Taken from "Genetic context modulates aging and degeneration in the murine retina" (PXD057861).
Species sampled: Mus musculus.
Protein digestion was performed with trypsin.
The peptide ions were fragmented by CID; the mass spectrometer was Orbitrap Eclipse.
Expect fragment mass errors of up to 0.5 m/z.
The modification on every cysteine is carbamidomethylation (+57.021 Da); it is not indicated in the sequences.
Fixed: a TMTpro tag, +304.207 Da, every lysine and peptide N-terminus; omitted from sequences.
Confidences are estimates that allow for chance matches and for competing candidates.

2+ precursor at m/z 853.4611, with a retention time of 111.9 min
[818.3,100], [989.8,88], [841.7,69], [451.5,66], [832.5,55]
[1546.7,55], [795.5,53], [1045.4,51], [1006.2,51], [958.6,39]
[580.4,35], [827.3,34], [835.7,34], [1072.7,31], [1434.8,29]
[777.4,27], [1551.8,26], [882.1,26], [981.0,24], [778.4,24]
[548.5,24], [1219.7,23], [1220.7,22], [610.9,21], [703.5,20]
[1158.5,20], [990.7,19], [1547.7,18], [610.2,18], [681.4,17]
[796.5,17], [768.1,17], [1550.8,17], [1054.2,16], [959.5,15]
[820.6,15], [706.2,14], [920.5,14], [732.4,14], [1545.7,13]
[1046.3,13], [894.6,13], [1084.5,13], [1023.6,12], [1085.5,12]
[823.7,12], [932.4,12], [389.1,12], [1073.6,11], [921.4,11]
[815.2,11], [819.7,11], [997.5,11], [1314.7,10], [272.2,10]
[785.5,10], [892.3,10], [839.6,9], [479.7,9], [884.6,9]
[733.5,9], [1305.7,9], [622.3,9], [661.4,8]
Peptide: STEYFIIFEPR - 0.90
Modifications: only the fixed ones
Elemental formula: C75[13C]7H121N15[15N]2O22
Calculated monoisotopic mass: 1704.9048 Da
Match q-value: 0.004
Protein: Structural maintenance of chromosomes flexible hinge domain-containing protein 1 (Smchd1, Q6P5D8)
Protein's organism: Mus musculus
Measured neutral mass: 1704.908 Da
Peptide ends: one end was not made by the enzyme
Order not shown by the fragments: T2-E3, P10-R11
Interpreted peaks:
[818.3,100] <none>, [989.8,88] <none>, [841.7,69] <none>, [451.5,66] <none>, [832.5,55] <none>
[1546.7,55] <none>, [795.5,53] <none>, [1045.4,51] <b6>, [1006.2,51] <none>, [958.6,39] <none>
[580.4,35] <none>, [827.3,34] <none>, [835.7,34] <none>, [1072.7,31] <none>, [1434.8,29] <b9>
[777.4,27] <none>, [1551.8,26] <none>, [882.1,26] <none>, [981.0,24] <none>, [778.4,24] <none>
[548.5,24] <none>, [1219.7,23] <none>, [1220.7,22] <none>, [610.9,21] <none>, [703.5,20] <none>
[1158.5,20] <b7>, [990.7,19] <none>, [1547.7,18] <none>, [610.2,18] <none>, [681.4,17] <none>
[796.5,17] <none>, [768.1,17] <none>, [1550.8,17] <none>, [1054.2,16] <none>, [959.5,15] <none>
[820.6,15] <none>, [706.2,14] <none>, [920.5,14] <none>, [732.4,14] <none>, [1545.7,13] <none>
[1046.3,13] <b6 iso1>, [894.6,13] <none>, [1084.5,13] <y8>, [1023.6,12] <none>, [1085.5,12] <none>
[823.7,12] <none>, [932.4,12] <b5>, [389.1,12] <none>, [1073.6,11] <none>, [921.4,11] <none>
[815.2,11] <none>, [819.7,11] <none>, [997.5,11] <none>, [1314.7,10] <y10>, [272.2,10] <y2>
[785.5,10] <b4>, [892.3,10] <none>, [839.6,9] <none>, [479.7,9] <none>, [884.6,9] <none>
[733.5,9] <none>, [1305.7,9] <b8>, [622.3,9] <b3>, [661.4,8] <y5>